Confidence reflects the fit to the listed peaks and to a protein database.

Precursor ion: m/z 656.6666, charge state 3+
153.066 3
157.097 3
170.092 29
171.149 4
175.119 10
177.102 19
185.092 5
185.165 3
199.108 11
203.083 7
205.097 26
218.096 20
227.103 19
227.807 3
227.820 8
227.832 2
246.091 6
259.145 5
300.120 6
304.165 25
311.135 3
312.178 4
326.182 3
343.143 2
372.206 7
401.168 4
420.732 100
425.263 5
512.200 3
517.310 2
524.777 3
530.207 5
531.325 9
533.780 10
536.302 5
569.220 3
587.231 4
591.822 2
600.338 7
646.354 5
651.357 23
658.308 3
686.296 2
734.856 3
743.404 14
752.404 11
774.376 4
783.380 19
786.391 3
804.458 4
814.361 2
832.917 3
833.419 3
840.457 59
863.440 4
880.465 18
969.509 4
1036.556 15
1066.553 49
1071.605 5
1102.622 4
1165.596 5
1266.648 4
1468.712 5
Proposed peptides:
#1 GFVVPSDTEGVQTPEIHR [0.99]
Modifications: none | Formula: C86H134N24O29 | Monoisotopic mass: 1966.9749 Da | Bond coverage: 13 of 17 | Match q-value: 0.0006 | Precursor neutral mass: 1966.978 Da | Residues whose order the peaks leave open: G1-F2, S6-D7, G10-V11, P14-E15
Fragment ions: [(175.12, "y1"), (177.10, "a2"), (205.10, "b2"), (300.12, "internal-PSD"), (304.17, "b3"), (312.18, "y2"), (326.18, "y5²⁺"), (401.17, "internal-PSDT"), (425.26, "y3"), (530.21, "internal-PSDTE"), (587.23, "internal-PSDTEG"), (651.36, "y5"), (734.86, "y13²⁺"), (752.40, "y6"), (774.38, "y14-H2O²⁺"), (783.38, "y14²⁺"), (832.92, "y15²⁺"), (833.42, "y15²⁺ iso1"), (863.44, "y7-NH3"), (880.47, "y7"), (1036.56, "y9"), (1165.60, "y10"), (1266.65, "y11"), (1468.71, "y13")]

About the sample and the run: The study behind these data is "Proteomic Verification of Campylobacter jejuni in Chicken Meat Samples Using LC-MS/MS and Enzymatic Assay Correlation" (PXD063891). Experimental condition: material: bacterial colonies isolated from retail chicken meat; medium: selective agar, microaerobic, 37 °C; extract: whole-cell lysate, in-gel trypsin digest. The digesting enzyme was trypsin. Spectrometer: Orbitrap Exploris 240.